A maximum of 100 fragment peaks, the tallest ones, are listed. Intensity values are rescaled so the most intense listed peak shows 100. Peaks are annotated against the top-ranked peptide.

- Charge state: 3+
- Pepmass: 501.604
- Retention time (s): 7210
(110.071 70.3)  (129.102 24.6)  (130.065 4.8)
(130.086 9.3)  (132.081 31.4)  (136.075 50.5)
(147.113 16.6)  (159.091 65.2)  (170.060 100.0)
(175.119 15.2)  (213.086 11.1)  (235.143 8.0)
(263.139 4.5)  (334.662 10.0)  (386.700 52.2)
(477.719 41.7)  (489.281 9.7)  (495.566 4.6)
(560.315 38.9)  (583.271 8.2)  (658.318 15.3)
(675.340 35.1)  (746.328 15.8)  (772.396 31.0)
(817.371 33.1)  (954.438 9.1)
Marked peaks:
ion	m/z
imm. Y	136.075
y1	175.119
y7²⁺	386.700
y4	489.281
y5	560.315
y6-NH3	658.318
y6	675.340
y7	772.396
Putative peptide: QLYAIAAPDASVQR [90%]
PTMs: none
Elemental formula: C66H107N19O21
Explained intensity: 35%
Bonds covered: 5 of 13
Protein match: Spermidine/putrescine ABC transporter-periplasmic subunit (spuD, Q88CJ9)

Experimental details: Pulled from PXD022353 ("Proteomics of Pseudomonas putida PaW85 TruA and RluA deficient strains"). The origin of the sample is Pseudomonas putida KT2440. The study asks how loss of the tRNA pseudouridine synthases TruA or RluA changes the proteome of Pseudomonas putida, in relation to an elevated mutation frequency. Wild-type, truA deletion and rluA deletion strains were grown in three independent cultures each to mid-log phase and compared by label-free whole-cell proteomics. Digest: trypsin. These spectra were measured on LTQ Orbitrap XL.